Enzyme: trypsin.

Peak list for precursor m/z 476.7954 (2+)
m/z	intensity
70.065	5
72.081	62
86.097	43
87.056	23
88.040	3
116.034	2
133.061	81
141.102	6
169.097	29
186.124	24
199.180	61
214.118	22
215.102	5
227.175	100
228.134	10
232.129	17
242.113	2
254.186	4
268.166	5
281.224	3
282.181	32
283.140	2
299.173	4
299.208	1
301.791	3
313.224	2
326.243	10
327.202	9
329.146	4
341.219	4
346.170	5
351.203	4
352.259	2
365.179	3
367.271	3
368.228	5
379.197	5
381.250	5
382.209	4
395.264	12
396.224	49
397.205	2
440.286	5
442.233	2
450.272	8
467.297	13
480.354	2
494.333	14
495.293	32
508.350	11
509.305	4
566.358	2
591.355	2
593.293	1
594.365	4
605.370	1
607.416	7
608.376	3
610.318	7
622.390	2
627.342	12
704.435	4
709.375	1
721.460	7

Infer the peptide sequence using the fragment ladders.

Neutral mass 951.576 Da (precursor m/z 476.7954, 2+).

y series, C-terminal end first, starting from the mass of water plus a proton (19.018):
y1 133.061: +114.043 = N
y2 232.129: +99.068 = V
y3 346.170: +114.041 = N
y? 627.342: +281.172 = a stretch that the mass alone does not identify
Gap from the last y ion to MH+: 325.24 = a stretch that the mass alone does not identify

Take a proton (1.007) as the start and read the b series from the N-terminus:
b2 227.175: +226.168 = maybe L/I + L/I
b3 326.243: +99.068 = V
b5 494.333: +168.090 = a gap (could be A + P, in either order)
b6 607.416: +113.083 = L/I
b7 721.460: +114.044 = N
Spacing between the final b ion and MH+ minus water: 213.11 = a gap (could be G + R, or N + V, in either order)

From these steps alone: [226.168 Da]V[168.090 Da]LNVN. Any L could be I.

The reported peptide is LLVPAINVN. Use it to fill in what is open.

226.168 Da is LL, whose residues add up to 226.168.
168.090 Da is PA, whose residues add up to 168.090.
The whole peptide comes to 951.575 Da, against 951.576 measured.

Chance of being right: 99%
Ion assignments:
227.175,b2
133.061,y1
72.081,V immonium
199.180,a2
396.224,int PAIN
86.097,L/I immonium
495.293,int PAINV
282.181,int PAI
169.097,int PA
87.056,N immonium
214.118,y2-H2O
232.129,y2
494.333,b5
627.342,y6
326.243,b3
228.134,int IN
327.202,int INV
610.318,y6-NH3
607.416,b6
721.460,b7
141.102,int PA-CO
70.065,P immonium
215.102,y2-NH3
346.170,y3
268.166,int VPA
381.250,int LVPA
704.435,b7-NH3
299.173,int AIN
329.146,y3-NH3
116.034,y1-NH3
442.233,y4-NH3